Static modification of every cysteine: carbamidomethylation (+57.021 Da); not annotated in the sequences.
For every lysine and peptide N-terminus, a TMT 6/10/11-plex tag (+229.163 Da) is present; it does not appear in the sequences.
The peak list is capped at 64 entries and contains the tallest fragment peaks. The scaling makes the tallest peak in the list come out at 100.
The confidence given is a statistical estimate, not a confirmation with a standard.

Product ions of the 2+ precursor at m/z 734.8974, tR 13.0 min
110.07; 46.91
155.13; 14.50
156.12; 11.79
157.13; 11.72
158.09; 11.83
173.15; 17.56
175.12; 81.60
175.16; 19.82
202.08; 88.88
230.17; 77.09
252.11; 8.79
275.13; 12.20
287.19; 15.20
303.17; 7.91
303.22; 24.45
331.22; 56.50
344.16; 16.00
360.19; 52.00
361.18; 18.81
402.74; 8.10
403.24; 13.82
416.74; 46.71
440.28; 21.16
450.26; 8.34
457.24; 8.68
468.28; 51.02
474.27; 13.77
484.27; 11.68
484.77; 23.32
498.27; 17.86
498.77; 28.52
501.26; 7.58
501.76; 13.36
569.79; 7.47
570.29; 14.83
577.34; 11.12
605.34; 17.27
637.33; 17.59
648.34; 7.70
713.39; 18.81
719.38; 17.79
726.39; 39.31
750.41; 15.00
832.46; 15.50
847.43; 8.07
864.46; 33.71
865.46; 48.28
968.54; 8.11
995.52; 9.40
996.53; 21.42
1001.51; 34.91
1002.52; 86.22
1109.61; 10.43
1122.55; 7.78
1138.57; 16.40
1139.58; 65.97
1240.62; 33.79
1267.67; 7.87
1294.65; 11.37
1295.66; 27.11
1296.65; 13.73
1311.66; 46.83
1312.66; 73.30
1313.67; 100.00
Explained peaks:
ion	m/z
y1+	175.12
y3+	361.18
y4+	474.27
y5+	637.33
y6+	750.41
y7+	864.46
y8+	1001.51
y8++	501.26
y9+	1138.57
y9++	569.79
b1+	331.22
b2+	468.28
b3+	605.34
b4+	719.38
b5+	832.46
b5++	416.74
b6+	995.52
b6++	498.27
y1-NH3+	158.09
y3-NH3+	344.16
y4-NH3+	457.24
y7-NH3+	847.43
b2-H2O+	450.26
a1+	303.22
a2+	440.28
a3+	577.34
imm H	110.07
cleaved tag	230.17
Candidates:
* THHNLYIGER | almost certain, 99%
Mods: only the fixed ones; Formula: C62[13C]4H102N19[15N]O18; Error: +1.2 ppm; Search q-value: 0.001; Measured neutral mass: 1467.780 Da

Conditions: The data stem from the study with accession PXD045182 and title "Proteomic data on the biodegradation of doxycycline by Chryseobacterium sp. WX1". The sample analysed here came from Chryseobacterium sp. P567. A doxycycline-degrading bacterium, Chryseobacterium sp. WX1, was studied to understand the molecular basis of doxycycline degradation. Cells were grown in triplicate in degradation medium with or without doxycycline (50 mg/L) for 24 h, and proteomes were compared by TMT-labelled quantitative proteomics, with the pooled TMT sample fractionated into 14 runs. Cells lysed in 8 M urea/1% SDS with sonication, BCA quantified, reduced, alkylated, digested; peptides TMT-labelled, pooled, fractionated by high-pH C18 UPLC; fractions analysed on Orbitrap Exploris 480. Sample conditions: strain: WX1; material: cells; time: 24 h; medium: doxycycline degradation medium. Proteins were cut into peptides with trypsin. Data were collected with HCD fragmentation on Orbitrap Exploris 480.